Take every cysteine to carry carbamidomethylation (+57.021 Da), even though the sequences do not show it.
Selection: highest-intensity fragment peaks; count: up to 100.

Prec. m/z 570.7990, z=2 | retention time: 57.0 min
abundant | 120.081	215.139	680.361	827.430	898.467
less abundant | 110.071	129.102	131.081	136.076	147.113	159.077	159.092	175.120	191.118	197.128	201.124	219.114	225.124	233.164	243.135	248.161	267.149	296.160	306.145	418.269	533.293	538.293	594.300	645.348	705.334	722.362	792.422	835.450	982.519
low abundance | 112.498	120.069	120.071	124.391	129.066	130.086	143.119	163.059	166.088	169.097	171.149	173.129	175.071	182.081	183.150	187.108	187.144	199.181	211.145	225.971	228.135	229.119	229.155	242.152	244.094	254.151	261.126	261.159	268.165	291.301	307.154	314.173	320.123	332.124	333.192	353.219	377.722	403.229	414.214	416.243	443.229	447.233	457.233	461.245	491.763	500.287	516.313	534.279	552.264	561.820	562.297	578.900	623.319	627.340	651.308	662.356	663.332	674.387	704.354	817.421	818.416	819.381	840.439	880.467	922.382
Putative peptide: EIAFFDGLTK
Certainty: high, 99%
Share of listed intensity explained: 59% | Neutral mass: 1139.583 Da
Peak annotations: 120.081 imm. F, 129.102 y1-H2O, 130.086 y1-NH3, 147.113 y1, 191.118 internal AF-CO, 215.139 a2, 219.114 internal AF, 225.124 b2-H2O, 243.135 b2, 248.161 y2, 267.149 y5++, 296.160 b3-H2O, 314.173 b3, 320.123 internal FDG, 414.214 y7++, 418.269 y4, 443.229 b4-H2O, 461.245 b4, 533.293 y5, 662.356 y6-H2O, 663.332 y6-NH3, 680.361 y6, 705.334 b6-H2O, 827.430 y7, 880.467 y8-H2O, 898.467 y8

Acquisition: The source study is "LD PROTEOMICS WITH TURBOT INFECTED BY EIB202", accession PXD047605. Organism: Scophthalmus maximus. The digest was prepared with trypsin. Mass spectrometer: Q Exactive HF. Fragmentation method: HCD.